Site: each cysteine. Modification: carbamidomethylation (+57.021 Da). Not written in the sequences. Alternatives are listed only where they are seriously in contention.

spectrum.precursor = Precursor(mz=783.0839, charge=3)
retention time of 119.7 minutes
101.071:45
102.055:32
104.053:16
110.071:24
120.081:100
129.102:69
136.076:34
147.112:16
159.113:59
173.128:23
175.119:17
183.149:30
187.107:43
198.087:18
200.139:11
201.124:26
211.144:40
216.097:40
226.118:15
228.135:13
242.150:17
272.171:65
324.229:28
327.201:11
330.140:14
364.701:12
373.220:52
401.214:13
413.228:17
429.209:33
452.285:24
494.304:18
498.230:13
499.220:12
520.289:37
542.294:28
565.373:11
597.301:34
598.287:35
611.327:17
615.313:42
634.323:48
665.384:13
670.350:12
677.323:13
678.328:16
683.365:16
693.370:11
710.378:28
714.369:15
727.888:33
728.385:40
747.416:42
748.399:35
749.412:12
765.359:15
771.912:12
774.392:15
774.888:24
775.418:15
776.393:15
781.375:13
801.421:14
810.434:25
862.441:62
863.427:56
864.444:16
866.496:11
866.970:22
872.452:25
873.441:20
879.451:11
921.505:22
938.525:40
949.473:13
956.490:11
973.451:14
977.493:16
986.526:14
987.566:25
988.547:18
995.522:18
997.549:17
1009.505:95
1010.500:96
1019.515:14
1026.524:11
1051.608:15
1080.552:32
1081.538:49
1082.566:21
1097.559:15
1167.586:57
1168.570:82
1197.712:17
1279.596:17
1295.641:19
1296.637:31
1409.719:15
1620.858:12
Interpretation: SVSQNVLPLLQSAFDLN[+0.9840]FTPR (weak, 40%) or SVSQNVLPLLQ[+0.9840]SAFDLNFTPR (very weak, 30%)
The fragments leave the site open.
Interpreted peaks (first sequence):
mz,ion
120.081,immonium F
1010.500,y8
1168.570,y10
272.171,y2
159.113,a2
863.427,y7
373.220,y3
1081.538,y9
101.071,immonium Q
187.107,b2
615.313,b6
216.097,internal SQ
211.144,internal LP
938.525,b9
728.385,b7
520.289,y4
598.287,b6-NH3
748.399,y6
597.301,b6-H2O
429.209,internal VSQN
1296.637,y11
183.149,internal LP-CO
710.378,b7-H2O
324.229,internal LPL
810.434,y14^2
452.285,internal PLLQ
866.970,y15^2
921.505,b9-NH3
198.087,internal SQ-H2O
175.119,y1
1279.596,y11-NH3
242.150,internal LQ
1051.608,b10
1409.719,y12
801.421,y14-H2O^2
330.140,internal SQN
498.230,b5-H2O
499.220,b5-NH3
327.201,internal NVL

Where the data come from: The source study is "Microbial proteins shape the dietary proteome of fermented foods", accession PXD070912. Sample conditions: material: tempeh; extract: SDS lysate, S-Trap tryptic peptides. The protease used was trypsin. Setup: Orbitrap Exploris 480, HCD.